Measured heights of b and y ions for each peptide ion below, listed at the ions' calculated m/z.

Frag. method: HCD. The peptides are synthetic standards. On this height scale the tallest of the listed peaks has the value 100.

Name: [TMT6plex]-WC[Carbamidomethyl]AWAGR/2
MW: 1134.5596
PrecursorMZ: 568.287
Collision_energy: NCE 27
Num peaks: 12
175.119 100 y1
232.140 12 y2
303.178 18 y3
416.250 61 b1
489.257 19 y4
560.294 55 y5
576.280 30 b2
647.317 83 b3
720.325 80 y6
833.397 74 b4
904.434 63 b5
961.455 57 b6

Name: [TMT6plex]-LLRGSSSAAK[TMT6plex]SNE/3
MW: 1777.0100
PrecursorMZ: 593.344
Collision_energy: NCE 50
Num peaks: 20
148.060 15 y1
262.103 7 y2
306.723 9 b3 2+
335.234 12 b4 2+
343.254 100 b1
349.135 4 y3
422.266 4 b6 2+
456.338 54 b2
465.782 11 b7 2+
501.301 19 b8 2+
536.819 6 b9 2+
612.439 9 b3
706.393 16 y4
777.430 10 y5
843.525 4 b6
848.468 5 y6
930.557 10 b7
935.500 5 y7
1001.594 13 b8
1072.631 26 b9

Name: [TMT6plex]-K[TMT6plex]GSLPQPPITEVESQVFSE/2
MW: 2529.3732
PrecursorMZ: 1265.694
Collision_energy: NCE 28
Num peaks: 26
382.161 3 y3
587.428 9 b1
609.288 2 y5
688.937 7 b9 2+
696.320 3 y6
731.482 5 b3
739.461 5 b10 2+
803.982 16 b11 2+
825.362 3 y7
844.566 45 b4
853.516 22 b12 2+
918.038 36 b13 2+
924.431 2 y8
961.554 20 b14 2+
1025.583 63 b15 2+
1069.677 82 b6
1075.117 100 b16 2+
1148.651 50 b17 2+
1154.521 2 y10
1166.730 3 b7
1192.167 25 b18 2+
1376.867 12 b9
1461.711 25 y13
1477.914 3 b10
1686.822 4 y15
1706.025 4 b12

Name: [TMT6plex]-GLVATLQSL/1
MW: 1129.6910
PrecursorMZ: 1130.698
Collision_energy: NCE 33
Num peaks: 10
287.192 13 b1
347.193 2 y3
400.276 59 b2
460.277 1 y4
499.344 90 b3
570.381 86 b4
671.429 100 b5
784.513 55 b6
912.572 58 b7
999.604 20 b8

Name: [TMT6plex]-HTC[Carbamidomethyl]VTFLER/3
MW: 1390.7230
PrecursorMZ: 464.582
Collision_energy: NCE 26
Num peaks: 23
175.119 12 y1
184.118 3 b1 2+
234.642 6 b2 2+
282.661 4 y4 2+
304.162 8 y2
314.657 61 b3 2+
333.184 6 y5 2+
364.192 19 b4 2+
367.229 21 b1
414.715 14 b5 2+
417.246 30 y3
462.734 2 y7 2+
468.277 12 b2
488.250 3 b6 2+
513.258 2 y8 2+
564.314 53 y4
628.307 24 b3
665.362 100 y5
727.376 9 b4
764.430 32 y6
828.424 4 b5
924.461 6 y7
975.492 1 b6

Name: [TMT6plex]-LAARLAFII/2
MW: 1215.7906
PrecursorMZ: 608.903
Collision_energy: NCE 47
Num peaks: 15
132.102 15 y1
245.186 21 y2
321.218 100 b4 2+
343.254 82 b1
377.760 21 b5 2+
413.279 48 b6 2+
414.291 97 b2
485.328 82 b3
486.813 24 b7 2+
641.430 12 b4
754.514 6 b5
803.514 9 y7
825.551 15 b6
874.551 39 y8
972.619 6 b7

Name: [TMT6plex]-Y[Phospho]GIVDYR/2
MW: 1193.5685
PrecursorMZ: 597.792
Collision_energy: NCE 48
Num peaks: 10
175.119 44 y1
338.182 100 y2
453.209 2 y3
473.200 9 b1
530.221 19 b2
552.278 1 y4
643.305 14 b3
722.383 1 y6
742.374 3 b4
857.401 6 b5

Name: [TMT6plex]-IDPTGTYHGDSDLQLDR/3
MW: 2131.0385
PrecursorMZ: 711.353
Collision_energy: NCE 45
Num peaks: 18
175.119 41 y1
290.146 4 y2
343.254 20 b1
403.230 3 y3
458.281 100 b2
531.289 2 y4
555.334 5 b3
644.373 23 y5
656.382 7 b4
713.403 14 b5
744.844 1 b12 2+
759.400 2 y6
814.451 8 b6
846.432 10 y7
961.458 2 y8
977.514 2 b7
1018.480 11 y9
1155.539 2 y10

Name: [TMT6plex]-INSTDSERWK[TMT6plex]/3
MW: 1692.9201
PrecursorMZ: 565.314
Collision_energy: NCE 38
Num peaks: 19
281.681 1 y2 2+
343.254 13 b1
359.732 18 y3 2+
376.276 31 y1
424.253 2 y4 2+
457.297 8 b2
467.769 100 y5 2+
525.282 3 y6 2+
544.329 7 b3
562.355 32 y2
566.793 12 b8 2+
575.806 4 y7 2+
619.322 3 y8 2+
645.377 4 b4
659.833 1 b9 2+
676.344 14 y9 2+
760.404 40 b5
847.436 4 b6
976.478 4 b7

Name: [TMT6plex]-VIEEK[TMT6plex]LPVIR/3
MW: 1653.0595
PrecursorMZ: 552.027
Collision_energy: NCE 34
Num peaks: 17
175.119 90 y1
288.203 3 y2
329.239 22 b1
442.323 6 b2
477.837 20 y6 2+
484.324 13 y4
529.337 52 b5 2+
542.358 34 y7 2+
571.365 16 b3
585.879 89 b6 2+
597.408 4 y5
606.879 15 y8 2+
634.405 14 b7 2+
663.421 44 y9 2+
683.939 100 b8 2+
700.408 9 b4
740.481 65 b9 2+

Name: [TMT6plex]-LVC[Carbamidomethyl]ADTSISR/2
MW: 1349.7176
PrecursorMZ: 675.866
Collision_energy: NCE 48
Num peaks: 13
175.119 100 y1
262.151 17 y2
343.254 93 b1
375.235 7 y3
442.323 52 b2
563.315 84 y5
602.353 38 b3
673.390 17 b4
788.417 46 b5
889.465 12 b6
909.409 12 y8
976.497 10 b7
1008.478 11 y9

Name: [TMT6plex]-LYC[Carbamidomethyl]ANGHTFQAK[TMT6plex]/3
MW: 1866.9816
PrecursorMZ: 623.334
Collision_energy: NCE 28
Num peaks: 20
343.254 5 b1
376.276 35 y1
412.247 3 y5 2+
447.313 55 y2
480.777 18 y6 2+
506.318 3 b2
523.258 70 b7 2+
573.782 100 b8 2+
575.371 58 y3
647.316 21 b9 2+
666.348 7 b3
711.345 24 b10 2+
722.440 74 y4
737.385 6 b4
746.864 13 b11 2+
763.375 5 y11 2+
823.488 66 y5
851.428 15 b5
908.450 38 b6
1045.509 8 b7

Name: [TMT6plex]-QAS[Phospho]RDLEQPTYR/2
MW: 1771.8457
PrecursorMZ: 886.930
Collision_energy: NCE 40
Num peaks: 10
175.119 100 y1
338.182 16 y2
358.229 68 b1
429.266 33 b2
536.283 42 y4
589.302 8 y9 2+
664.341 49 y5
793.384 14 y6
906.468 69 y7
1021.495 21 y8

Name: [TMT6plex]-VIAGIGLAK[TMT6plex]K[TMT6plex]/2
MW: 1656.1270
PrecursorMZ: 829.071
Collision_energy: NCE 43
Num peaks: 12
329.239 100 b1
376.276 41 y1
442.323 40 b2
513.360 31 b3
570.381 36 b4
683.465 7 b5
733.534 8 y2
740.487 16 b6
804.571 9 y3
853.571 6 b7
974.676 7 y5
1144.782 4 y7